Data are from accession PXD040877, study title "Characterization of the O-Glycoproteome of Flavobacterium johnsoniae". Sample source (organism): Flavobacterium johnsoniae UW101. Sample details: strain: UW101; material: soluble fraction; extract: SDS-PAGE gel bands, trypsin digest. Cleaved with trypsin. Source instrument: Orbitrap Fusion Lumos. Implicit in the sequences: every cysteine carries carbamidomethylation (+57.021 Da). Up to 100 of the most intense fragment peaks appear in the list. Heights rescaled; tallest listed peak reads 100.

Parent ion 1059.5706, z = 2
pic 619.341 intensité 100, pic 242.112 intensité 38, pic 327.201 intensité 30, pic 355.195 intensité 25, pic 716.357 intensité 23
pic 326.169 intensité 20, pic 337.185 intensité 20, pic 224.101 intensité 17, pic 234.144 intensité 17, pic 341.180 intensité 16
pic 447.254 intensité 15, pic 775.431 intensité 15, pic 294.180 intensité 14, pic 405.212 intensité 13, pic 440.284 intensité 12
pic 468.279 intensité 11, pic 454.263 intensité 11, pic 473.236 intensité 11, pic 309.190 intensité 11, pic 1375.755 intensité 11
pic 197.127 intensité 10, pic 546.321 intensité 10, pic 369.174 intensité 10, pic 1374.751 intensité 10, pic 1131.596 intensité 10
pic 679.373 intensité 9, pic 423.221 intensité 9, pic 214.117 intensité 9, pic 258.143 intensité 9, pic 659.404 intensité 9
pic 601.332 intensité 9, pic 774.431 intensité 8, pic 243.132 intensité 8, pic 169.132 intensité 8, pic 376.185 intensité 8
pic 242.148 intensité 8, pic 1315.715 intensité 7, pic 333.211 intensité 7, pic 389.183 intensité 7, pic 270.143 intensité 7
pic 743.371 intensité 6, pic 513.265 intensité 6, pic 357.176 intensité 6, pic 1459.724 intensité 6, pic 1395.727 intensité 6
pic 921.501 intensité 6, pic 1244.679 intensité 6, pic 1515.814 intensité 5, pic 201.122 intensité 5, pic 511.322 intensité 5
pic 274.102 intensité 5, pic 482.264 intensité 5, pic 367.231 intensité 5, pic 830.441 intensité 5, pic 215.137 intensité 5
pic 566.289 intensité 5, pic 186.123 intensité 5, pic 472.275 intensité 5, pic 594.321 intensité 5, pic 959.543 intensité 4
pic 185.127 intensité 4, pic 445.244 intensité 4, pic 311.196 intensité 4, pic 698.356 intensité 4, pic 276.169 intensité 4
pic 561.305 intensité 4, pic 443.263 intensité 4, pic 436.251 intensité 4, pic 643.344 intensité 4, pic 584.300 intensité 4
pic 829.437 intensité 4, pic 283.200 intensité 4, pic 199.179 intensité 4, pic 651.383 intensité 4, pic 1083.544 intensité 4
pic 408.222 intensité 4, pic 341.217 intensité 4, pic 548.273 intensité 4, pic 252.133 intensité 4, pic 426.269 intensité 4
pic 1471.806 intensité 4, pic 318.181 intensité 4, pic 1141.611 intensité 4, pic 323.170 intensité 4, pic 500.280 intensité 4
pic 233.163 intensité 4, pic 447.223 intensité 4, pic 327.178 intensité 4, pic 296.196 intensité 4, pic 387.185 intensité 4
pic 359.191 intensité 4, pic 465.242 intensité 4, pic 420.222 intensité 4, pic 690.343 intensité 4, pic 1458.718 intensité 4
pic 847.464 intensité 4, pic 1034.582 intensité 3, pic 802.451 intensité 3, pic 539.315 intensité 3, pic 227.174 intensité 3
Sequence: IESGLFGVAIGDALGVPVEFK
Probability correct: 99%
Modified residues: none; Formula: C99H156N22O29; Precursor error: -6.7 ppm; Intensity explained: 36%; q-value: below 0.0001; Protein: ADP-ribosylation/Crystallin J1 (Fjoh_0746, A5FLZ2); Protein's organism: Flavobacterium johnsoniae; Stretches of unproven order: I1-E2, S3-G4, L5-F6, G7-V8, G11-D12, A13-L14, G15-V16, P17-V18, F20-K21
Fragment matches: 215.137 = a2 | 242.148 = internal AIG | 243.132 = b2 | 258.143 = internal SGL | 274.102 = internal ESG | 276.169 = y2-H2O | 294.180 = y2 | 296.196 = internal VPV | 318.181 = internal GLF | 326.169 = internal PVE | 341.217 = internal GVAI | 357.176 = internal AIGD | 359.191 = a4 | 367.231 = internal LGVP | 369.174 = b4-H2O | 376.185 = internal VEF | 387.185 = b4 | 405.212 = y3-H2O | 423.221 = y3 | 473.236 = internal PVEF | 601.332 = y5-H2O | 619.341 = y5 | 775.431 = y7 | 959.543 = y9 | 1131.596 = y11 | 1244.679 = y12 | 1315.715 = y13 | 1471.806 = y15